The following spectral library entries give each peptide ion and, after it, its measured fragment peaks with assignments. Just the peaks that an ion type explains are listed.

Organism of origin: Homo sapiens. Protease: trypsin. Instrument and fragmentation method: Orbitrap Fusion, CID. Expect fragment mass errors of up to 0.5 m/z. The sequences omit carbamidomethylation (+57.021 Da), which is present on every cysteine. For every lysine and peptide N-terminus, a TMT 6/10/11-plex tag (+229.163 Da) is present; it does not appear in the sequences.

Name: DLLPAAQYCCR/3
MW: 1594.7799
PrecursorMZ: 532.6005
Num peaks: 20
370.4 46 b5²⁺
393.8 18 y5²⁺
405.8 100 b6²⁺
429.3 19 y6²⁺
469.9 20 b7²⁺
495.3 47 y3
496.4 16 y3+i
513.4 59 y8²⁺
551.4 85 b8²⁺
571.5 93 b3
572.4 22 b3+i
631.5 14 b9²⁺
658.3 78 y4
659.3 25 y4+i
739.5 30 b5
740.4 14 b5+i
786.4 31 y5
810.6 15 b6
938.6 20 b7
939.7 11 b7+i
Match confidence: confident, 99%

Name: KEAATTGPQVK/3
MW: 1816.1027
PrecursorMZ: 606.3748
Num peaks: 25
350.9 36 y4²⁺
358.9 35 b2²⁺
376.3 65 y1
377.3 13 y1+i
394.4 26 b3²⁺
430.0 43 y6²⁺ or b4²⁺
471.5 18 b5-H2O²⁺ or y7-H2O²⁺
475.4 46 y2
476.4 14 y2+i
480.5 49 y7²⁺ or b5²⁺
522.1 28 b6-H2O²⁺
530.8 47 b6²⁺
550.4 21 b7-H2O²⁺
559.6 100 b7²⁺ or a1
586.4 27 y3-NH3
672.1 57 b9²⁺
700.5 59 y4
701.5 24 y4+i
721.6 34 b10²⁺
757.6 52 y5
758.5 22 y5+i
858.6 34 y6 or b4
959.6 24 y7 or b5
1060.7 8 b6
1117.7 16 b7
Match confidence: confident, 99%

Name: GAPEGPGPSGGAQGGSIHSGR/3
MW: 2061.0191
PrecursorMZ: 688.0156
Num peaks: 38
319.2 26 y3
358.3 33 b2
385.8 14 y8²⁺
456.5 46 y4
457.3 16 y4+i
485.2 12 y10²⁺
509.9 12 b10-H2O²⁺
514.0 17 y11²⁺
538.3 22 b11-H2O²⁺
542.6 30 y12²⁺
569.3 17 y5
584.4 95 b4
585.3 13 b4+i
623.3 11 b5-H2O
634.5 74 y14²⁺
641.3 81 b5
642.4 25 b5+i
656.5 14 y6
675.6 56 b14²⁺
711.5 60 y16²⁺
740.1 85 y17²⁺
770.4 76 y8
771.4 29 y8+i
777.4 23 b7-H2O
795.4 100 b7
796.5 24 b7+i
853.1 19 y19²⁺
872.6 55 b18²⁺
898.5 37 y9
899.5 16 y9+i
916.0 18 b19²⁺
969.5 25 y10
979.6 24 b9
1026.5 16 y11
1083.6 30 y12
1093.5 11 b11
1164.7 13 b12
1267.7 18 y14
Match confidence: confident, 99%

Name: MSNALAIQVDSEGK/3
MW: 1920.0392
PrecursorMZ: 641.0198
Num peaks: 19
376.2 48 y1
377.2 10 y1+i
433.3 100 y2
434.4 16 y2+i
465.9 57 b7²⁺
562.4 15 y3
579.5 84 b9²⁺
649.4 14 y4
671.4 15 b11-H2O²⁺ or y11-H2O²⁺
736.1 57 b12-H2O²⁺
744.8 36 b12²⁺
764.4 34 y5
765.5 14 y5+i
817.5 24 b6
818.5 13 b6+i
863.5 13 y6
930.6 43 b7
931.6 19 b7+i
1058.6 10 b8
Match confidence: confident, 99%